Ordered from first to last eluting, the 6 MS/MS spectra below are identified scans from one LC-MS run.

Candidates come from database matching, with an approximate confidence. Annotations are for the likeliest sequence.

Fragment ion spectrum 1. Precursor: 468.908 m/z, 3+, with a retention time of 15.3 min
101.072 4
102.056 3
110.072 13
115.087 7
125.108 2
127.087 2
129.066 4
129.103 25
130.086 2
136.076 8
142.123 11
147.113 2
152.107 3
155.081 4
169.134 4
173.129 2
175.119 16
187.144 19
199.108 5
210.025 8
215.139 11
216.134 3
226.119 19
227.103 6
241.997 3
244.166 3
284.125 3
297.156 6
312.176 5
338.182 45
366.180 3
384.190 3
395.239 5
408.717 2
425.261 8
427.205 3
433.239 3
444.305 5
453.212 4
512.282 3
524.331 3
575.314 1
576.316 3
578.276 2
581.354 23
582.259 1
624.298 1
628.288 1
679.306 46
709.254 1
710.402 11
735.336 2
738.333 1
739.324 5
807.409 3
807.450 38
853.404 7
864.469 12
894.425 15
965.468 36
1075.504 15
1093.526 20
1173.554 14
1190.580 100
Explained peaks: {"175.119": "y1", "338.182": "y2", "453.212": "y3", "582.259": "y4", "679.306": "y5", "807.409": "y6", "894.425": "y7", "965.468": "y8", "1093.526": "y9", "1190.580": "y10", "215.139": "b2", "1075.504": "y9-H2O", "1173.554": "y10-NH3", "187.144": "a2", "199.108": "internal TP", "216.134": "internal SK", "227.103": "internal PE", "297.156": "internal PQA", "384.190": "internal PQAS", "512.282": "internal PQASK", "101.072": "Imm-Q", "102.056": "Imm-E", "136.076": "Imm-Y"}
Top hit: LTPQASKPEDYR
Chance of being right: 99%
PTMs: none
Calculated mass: 1403.7045 Da
Backbone bonds with an ion: 10 of 11
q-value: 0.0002
Probable second peptide in the scan: AGPEGVLHR (2+, m/z 468.26): b2 129.066, b3 226.119, y2 312.176, y3 425.261, y4 524.331, y5 581.354, y7 807.450, y8 864.469

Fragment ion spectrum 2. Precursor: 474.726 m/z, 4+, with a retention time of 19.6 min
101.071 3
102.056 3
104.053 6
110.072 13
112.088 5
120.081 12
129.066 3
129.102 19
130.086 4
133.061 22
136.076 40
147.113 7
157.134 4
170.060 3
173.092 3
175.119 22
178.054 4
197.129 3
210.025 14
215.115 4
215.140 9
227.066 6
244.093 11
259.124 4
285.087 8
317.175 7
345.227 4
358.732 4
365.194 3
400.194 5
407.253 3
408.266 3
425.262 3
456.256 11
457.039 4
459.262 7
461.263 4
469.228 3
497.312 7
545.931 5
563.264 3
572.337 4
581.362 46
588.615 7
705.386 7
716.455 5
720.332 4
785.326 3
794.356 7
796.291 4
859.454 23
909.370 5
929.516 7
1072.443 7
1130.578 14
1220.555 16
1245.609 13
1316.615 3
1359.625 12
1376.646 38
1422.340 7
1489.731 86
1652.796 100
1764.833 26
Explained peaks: {"175.119": "y1", "581.362": "y4", "859.454": "y6", "1130.578": "y8", "1245.609": "y9", "1376.646": "y10", "1489.731": "y11", "1652.796": "y12", "244.093": "b2", "1359.625": "y10-NH3", "227.066": "b2-NH3", "407.253": "internal LHR", "101.071": "Imm-Q", "104.053": "Imm-M", "110.072": "Imm-H", "112.088": "Imm-R-NH3", "136.076": "Imm-Y"}
Top hit: DQYLMDRDYDLHRR
Chance of being right: 99%
PTMs: none
Calculated mass: 1894.8744 Da
Backbone bonds with an ion: 8 of 13
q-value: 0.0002

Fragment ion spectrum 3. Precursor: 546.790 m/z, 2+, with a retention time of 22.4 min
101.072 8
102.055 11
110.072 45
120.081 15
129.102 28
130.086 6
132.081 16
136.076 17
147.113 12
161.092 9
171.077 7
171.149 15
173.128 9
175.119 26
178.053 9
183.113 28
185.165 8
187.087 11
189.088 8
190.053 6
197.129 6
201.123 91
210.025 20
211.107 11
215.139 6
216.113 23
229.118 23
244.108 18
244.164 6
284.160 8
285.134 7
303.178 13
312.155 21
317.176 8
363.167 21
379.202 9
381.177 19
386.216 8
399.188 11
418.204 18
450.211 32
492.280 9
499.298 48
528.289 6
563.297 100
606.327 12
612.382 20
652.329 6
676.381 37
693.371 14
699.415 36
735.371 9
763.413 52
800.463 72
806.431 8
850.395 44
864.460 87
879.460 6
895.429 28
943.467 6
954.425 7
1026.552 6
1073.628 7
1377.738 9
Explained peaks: {"175.119": "y1", "303.178": "y2", "450.211": "y3", "563.297": "y4", "676.381": "y5", "763.413": "y6", "864.460": "y7", "229.118": "b2", "386.216": "y3-CH4SO", "499.298": "y4-CH4SO", "612.382": "y5-CH4SO", "699.415": "y6-CH4SO", "800.463": "y7-CH4SO", "211.107": "b2-H2O", "312.155": "b3-H2O", "399.188": "b4-H2O", "102.055": "a1", "201.123": "a2", "101.072": "Imm-Q"}
Top hit: EVTSILM(ox)QR
Chance of being right: 99%
PTMs: oxidation on M7
Calculated mass: 1091.5645 Da
Backbone bonds with an ion: 7 of 8
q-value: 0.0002

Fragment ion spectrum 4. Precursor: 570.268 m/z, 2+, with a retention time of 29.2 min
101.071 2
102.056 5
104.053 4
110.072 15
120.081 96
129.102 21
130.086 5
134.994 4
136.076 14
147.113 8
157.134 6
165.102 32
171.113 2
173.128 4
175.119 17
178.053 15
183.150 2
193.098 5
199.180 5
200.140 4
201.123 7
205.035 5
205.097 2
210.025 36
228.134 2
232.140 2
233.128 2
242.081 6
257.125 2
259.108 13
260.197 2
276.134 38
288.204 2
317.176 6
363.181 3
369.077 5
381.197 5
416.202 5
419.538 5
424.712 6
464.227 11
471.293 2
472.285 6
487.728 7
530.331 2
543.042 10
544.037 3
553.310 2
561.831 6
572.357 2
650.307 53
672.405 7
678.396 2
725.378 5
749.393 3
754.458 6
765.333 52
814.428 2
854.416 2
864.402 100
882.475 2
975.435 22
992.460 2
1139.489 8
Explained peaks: {"175.119": "y1", "232.140": "y2", "363.181": "y3", "464.227": "y4", "650.307": "y5", "765.333": "y6", "864.402": "y7", "992.460": "y8", "276.134": "b2", "975.435": "y8-NH3", "487.728": "y8-H2O 2+", "259.108": "b2-NH3", "200.140": "internal QV-CO", "228.134": "internal QV", "101.071": "Imm-Q", "104.053": "Imm-M", "120.081": "Imm-F"}
Top hit: FQVDWTMGR
Chance of being right: 99%
PTMs: none
Calculated mass: 1138.5230 Da
Backbone bonds with an ion: 8 of 8
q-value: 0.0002

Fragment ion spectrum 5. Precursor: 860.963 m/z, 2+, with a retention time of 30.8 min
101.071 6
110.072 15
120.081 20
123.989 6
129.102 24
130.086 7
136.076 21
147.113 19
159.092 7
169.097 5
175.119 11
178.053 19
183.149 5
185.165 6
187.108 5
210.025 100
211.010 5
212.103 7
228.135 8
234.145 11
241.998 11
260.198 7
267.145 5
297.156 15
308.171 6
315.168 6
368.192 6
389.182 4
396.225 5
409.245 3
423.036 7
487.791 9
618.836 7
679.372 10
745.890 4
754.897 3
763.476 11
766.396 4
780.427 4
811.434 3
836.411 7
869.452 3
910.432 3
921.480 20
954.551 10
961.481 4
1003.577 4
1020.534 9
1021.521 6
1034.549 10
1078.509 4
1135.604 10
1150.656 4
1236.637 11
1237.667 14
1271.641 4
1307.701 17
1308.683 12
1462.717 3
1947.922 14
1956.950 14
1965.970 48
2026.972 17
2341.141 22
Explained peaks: {"147.113": "y1", "234.145": "y2", "679.372": "y6", "921.480": "y8", "1034.549": "y9", "1135.604": "y10", "1236.637": "y11", "618.836": "y11 2+", "1307.701": "y12", "228.135": "b3", "315.168": "b4", "129.102": "y1-H2O", "130.086": "y1-NH3", "297.156": "b4-H2O", "396.225": "b5-H2O", "101.071": "a2", "120.081": "Imm-F"}
Top hit: AGVSVATTLNQFNAISK
Chance of being right: 99%
PTMs: none
Calculated mass: 1719.9155 Da
Backbone bonds with an ion: 10 of 16
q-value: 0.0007

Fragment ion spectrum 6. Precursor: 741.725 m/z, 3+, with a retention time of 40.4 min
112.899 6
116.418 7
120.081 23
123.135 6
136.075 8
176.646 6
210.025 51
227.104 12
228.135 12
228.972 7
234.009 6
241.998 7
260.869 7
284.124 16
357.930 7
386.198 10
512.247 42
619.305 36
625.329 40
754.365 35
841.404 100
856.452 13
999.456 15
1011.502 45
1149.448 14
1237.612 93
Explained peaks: {"512.247": "y4", "625.329": "y5", "754.365": "y6", "841.404": "y7", "1011.502": "y9", "1237.612": "y11", "619.305": "y11 2+", "386.198": "b4", "856.452": "b8-NH3", "227.104": "internal PE", "228.135": "internal NL", "284.124": "internal PEG", "120.081": "Imm-F", "136.075": "Imm-Y"}
Top hit: LASNLFLNLPEGLSELSYSR
Chance of being right: 90%
PTMs: none
Calculated mass: 2222.1583 Da
Backbone bonds with an ion: 7 of 19
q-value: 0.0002

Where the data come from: Sample source (organism): Acanthamoeba castellanii str. Neff. Cysts bead-beaten, cyst walls purified on Percoll gradient and membrane filtration, reduced, alkylated, trypsin or chymotrypsin digestion; C18 nanoUPLC, 2-40% ACN gradient 40 or 90 min, Q Exactive or Q Exactive HF, data-dependent. Recorded for this sample: strain: Neff; material: purified mature cyst walls. Protein cleavage by trypsin.